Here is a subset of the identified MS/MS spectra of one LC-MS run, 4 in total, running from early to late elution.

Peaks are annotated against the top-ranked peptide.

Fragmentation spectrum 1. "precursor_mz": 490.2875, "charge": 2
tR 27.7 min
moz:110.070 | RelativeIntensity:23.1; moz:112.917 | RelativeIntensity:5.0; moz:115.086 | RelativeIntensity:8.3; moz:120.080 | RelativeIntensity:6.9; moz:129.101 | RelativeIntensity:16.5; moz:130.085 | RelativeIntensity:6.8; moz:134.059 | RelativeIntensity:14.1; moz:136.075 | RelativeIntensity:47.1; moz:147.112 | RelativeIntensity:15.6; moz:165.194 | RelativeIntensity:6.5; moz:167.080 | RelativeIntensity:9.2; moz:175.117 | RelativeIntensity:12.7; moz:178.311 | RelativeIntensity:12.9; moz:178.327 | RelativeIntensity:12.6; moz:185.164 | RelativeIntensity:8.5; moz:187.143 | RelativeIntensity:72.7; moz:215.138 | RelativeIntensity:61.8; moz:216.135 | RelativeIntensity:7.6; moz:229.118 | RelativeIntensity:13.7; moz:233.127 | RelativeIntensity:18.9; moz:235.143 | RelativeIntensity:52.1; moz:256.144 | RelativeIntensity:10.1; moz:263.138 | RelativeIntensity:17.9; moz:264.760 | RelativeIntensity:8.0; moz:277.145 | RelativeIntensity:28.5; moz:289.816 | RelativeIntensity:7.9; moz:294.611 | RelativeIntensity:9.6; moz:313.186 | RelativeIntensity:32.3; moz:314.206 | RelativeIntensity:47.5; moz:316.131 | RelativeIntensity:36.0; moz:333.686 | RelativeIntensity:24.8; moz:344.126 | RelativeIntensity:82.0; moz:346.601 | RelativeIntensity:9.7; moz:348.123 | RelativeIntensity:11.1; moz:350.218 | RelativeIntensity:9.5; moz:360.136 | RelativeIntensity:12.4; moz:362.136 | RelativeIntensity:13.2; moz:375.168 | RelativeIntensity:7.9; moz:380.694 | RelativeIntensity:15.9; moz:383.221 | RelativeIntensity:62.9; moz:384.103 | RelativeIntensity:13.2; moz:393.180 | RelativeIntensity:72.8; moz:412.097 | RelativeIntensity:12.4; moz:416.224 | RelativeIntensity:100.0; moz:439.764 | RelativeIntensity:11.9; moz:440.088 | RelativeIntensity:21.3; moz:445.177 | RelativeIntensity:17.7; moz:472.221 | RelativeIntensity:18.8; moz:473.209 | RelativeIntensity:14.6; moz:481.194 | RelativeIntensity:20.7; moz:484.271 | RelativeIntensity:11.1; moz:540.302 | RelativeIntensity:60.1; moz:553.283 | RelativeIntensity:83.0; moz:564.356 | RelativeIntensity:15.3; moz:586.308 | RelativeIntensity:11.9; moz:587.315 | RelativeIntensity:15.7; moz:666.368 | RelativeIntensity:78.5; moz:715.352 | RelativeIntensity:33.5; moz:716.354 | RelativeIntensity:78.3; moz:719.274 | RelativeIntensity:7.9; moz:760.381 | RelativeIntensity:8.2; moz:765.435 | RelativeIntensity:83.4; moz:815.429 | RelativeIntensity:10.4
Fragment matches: y1 +R at 175.117, y4 +PGS at 416.224, y5 +H at 553.283, y5++ at 277.145, y6 +I at 666.368, y6++ at 333.686, y7 +V at 765.435, y7++ at 383.221, y8++ +L at 439.764, b2 +TL at 215.138, b3 +V at 314.206, b5 +IH at 564.356, a2 at 187.143, int(VIH) at 350.218, imm. H at 110.070
Leading candidate: TLVIHPGSR (fairly high)
PTMs: none; Chemical formula: C43H74N14O12; Calculated mass: 978.5611 Da; Mass error: -0.6 ppm; Bond coverage: 6 of 8; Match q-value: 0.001; Precursor neutral mass: 978.560 Da; Order not fixed by the main ion series: P6-S8

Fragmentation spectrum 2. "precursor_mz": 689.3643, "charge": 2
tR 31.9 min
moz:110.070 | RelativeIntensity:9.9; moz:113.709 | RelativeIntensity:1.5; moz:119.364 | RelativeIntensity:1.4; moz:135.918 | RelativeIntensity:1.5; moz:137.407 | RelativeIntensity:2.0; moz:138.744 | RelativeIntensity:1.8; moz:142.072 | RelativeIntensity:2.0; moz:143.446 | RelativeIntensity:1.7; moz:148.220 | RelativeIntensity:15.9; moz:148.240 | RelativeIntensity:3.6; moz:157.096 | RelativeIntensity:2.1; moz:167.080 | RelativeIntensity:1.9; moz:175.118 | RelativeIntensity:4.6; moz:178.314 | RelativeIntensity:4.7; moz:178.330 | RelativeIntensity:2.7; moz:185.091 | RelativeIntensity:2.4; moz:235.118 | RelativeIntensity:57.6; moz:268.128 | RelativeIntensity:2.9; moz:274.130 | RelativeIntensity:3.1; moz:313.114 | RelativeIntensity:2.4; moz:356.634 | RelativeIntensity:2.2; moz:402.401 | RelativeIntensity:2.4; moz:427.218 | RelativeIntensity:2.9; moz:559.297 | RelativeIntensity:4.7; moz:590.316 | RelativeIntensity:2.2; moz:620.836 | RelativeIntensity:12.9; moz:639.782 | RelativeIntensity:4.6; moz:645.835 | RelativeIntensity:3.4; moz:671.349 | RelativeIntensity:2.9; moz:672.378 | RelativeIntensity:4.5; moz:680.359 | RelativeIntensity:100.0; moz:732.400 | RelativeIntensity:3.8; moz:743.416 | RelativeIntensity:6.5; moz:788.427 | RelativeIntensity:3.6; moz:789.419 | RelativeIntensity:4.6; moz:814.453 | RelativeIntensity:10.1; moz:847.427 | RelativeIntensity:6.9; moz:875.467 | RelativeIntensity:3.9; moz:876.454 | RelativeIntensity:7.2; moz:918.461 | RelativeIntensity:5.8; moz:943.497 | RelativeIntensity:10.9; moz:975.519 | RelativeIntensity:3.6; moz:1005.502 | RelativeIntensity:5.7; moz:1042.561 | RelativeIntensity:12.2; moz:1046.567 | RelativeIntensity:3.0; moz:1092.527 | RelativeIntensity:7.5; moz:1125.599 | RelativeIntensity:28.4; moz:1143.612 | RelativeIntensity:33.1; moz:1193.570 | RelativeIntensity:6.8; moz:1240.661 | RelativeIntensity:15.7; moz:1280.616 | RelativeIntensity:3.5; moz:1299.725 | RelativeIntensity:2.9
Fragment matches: y1 +R at 175.118, y5 at 559.297, y6 +L at 672.378, y7 +A at 743.416, y8 +A at 814.453, y9 +E at 943.497, y10 +V at 1042.561, y11 +T at 1143.612, y12 +P at 1240.661, y12++ at 620.836, b2 +HP at 235.118, y11-H2O at 1125.599, parent-H2O++ at 680.359, int(PTVE) at 427.218, imm. H at 110.070
Leading candidate: HPTVEAALAAQNR (high)
PTMs: none; Chemical formula: C58H96N20O19; Calculated mass: 1376.7161 Da; Mass error: -1.5 ppm; Bond coverage: 9 of 12; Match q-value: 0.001; Precursor neutral mass: 1376.714 Da; Order not fixed by the main ion series: A9-N12

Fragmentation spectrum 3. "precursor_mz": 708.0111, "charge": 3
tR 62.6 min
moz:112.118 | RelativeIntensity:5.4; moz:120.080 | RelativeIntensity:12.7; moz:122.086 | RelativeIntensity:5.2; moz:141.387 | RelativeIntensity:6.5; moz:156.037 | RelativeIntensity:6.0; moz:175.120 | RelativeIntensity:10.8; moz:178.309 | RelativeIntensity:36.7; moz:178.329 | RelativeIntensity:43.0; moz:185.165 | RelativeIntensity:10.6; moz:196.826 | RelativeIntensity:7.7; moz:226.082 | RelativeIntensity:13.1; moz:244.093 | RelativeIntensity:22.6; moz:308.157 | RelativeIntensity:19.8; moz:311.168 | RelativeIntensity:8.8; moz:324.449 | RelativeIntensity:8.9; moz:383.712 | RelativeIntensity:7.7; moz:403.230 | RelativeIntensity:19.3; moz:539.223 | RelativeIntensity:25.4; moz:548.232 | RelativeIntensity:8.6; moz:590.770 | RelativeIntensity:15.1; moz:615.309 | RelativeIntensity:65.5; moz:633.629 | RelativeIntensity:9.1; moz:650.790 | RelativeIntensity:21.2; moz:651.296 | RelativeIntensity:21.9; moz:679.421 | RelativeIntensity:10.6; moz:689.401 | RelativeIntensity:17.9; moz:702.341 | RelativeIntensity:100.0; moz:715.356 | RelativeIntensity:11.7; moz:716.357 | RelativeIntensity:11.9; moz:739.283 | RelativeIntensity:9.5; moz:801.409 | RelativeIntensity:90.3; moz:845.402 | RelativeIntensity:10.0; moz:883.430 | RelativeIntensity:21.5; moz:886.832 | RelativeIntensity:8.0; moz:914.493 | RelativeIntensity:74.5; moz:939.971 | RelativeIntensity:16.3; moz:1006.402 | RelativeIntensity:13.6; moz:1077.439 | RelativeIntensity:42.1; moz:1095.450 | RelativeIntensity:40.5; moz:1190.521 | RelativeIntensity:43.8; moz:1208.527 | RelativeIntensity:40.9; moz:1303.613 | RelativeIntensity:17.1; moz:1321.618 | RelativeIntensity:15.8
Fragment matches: y5 at 403.230, y7 +PD at 615.309, y7++ at 308.157, y8 +S at 702.341, y9 +V at 801.409, y10 +I at 914.493, y17++ at 883.430, y18++ +I at 939.971, b2 +EN at 244.093, b9 at 1095.450, b9++ at 548.232, b10 +I at 1208.527, b11 +I at 1321.618, b2-H2O at 226.082, b8-H2O at 1006.402, b9-H2O at 1077.439, b9-H2O++ at 539.223, b10-H2O at 1190.521, b11-H2O at 1303.613
Leading candidate: ENIDDWHNAIIVSPDAGGAK (fairly high)
PTMs: none; Chemical formula: C92H140N26O32; Calculated mass: 2121.0127 Da; Mass error: -0.6 ppm; Bond coverage: 8 of 19; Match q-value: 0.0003; Precursor neutral mass: 2121.011 Da; Order not fixed by the main ion series: E1-N2, D4-A9, P14-D15, A16-K20

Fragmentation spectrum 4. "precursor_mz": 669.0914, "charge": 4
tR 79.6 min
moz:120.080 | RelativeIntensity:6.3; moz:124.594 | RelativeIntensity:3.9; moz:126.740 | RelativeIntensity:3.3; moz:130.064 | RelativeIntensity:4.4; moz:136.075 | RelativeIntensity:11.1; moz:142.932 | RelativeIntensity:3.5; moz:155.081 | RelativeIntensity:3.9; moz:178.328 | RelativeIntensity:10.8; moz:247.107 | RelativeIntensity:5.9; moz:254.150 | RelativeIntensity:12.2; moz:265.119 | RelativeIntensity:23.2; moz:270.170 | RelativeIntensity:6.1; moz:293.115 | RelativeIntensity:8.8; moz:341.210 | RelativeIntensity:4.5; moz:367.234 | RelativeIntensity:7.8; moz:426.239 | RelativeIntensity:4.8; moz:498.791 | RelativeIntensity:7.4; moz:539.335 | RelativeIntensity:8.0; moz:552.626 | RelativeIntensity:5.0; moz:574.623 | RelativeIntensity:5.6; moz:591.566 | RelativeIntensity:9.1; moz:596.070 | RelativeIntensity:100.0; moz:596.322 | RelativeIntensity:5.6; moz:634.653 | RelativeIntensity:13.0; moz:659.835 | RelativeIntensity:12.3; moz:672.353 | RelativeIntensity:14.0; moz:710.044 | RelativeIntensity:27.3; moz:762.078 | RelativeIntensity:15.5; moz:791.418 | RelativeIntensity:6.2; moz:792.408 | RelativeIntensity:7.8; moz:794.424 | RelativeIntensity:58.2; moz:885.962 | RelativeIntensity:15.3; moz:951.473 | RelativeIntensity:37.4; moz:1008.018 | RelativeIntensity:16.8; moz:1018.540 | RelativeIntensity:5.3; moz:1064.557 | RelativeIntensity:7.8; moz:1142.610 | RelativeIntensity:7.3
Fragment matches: y9++ at 498.791, y14+++ at 552.626, y15++ +D at 885.962, y16++ +M at 951.473, y16+++ at 634.653, y17++ +I at 1008.018, y17+++ at 672.353, y18++ +L at 1064.557, y18+++ at 710.044, y20++ +GV at 1142.610, y20+++ at 762.078, y21+++ +P at 794.424, y21++++ at 596.070, b2 +EY at 293.115, a2 at 265.119, int(PG) at 155.081, int(PGV) at 254.150, int(PGVL) at 367.234, imm. Y at 136.075, y21++++ 13C at 596.322
Leading candidate: EYPGVLIMDTTWRDAHQSLLATR (fairly high)
PTMs: none; Chemical formula: C118H185N33O36S; Calculated mass: 2672.3381 Da; Mass error: -0.6 ppm; Bond coverage: 8 of 22; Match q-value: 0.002; Precursor neutral mass: 2672.336 Da; Order not fixed by the main ion series: E1-Y2, G4-V5, T10-D14, A15-R23

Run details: Species in the dataset: Yarrowia lipolytica and Rhodotorula toruloides. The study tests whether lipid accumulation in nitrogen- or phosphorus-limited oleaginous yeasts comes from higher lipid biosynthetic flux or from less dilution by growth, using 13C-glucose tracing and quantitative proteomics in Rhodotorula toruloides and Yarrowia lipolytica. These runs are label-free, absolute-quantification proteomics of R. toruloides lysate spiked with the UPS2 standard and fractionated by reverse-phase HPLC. Sample conditions: strain: IFO0880; material: cells; method: label-free data-dependent acquisition, Orbitrap Fusion Lumos. The proteins underwent trypsin digestion. Tandem mass spectra were obtained by HCD.